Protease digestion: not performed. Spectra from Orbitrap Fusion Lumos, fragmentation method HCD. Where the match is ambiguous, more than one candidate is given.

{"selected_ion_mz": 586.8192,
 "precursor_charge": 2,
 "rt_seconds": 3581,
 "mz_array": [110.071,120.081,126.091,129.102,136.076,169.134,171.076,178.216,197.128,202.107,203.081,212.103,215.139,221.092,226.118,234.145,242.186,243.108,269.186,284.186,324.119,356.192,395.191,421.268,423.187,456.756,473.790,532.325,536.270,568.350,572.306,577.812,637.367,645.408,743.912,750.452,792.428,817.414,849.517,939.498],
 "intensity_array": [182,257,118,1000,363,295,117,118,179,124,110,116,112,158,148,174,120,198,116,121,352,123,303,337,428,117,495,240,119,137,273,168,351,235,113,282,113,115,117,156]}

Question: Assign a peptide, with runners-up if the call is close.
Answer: (-17.03)-QDPVLKQFKS, probability 0.99

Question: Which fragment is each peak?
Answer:
* 473.790 = y_8++
* 423.187 = b_4
* 324.119 = b_3
* 637.367 = y_5
* 395.191 = a_4
* 750.452 = y_6
* 120.081 = imm. F
* 532.325 = int. KQFK
* 234.145 = y_2
* 577.812 = precursor-H2O++
* 939.498 = b_8
* 536.270 = b_5
* 849.517 = y_7
* 792.428 = b_7

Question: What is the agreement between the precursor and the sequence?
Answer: Theoretical m/z 586.8191; mass error +0.1 ppm.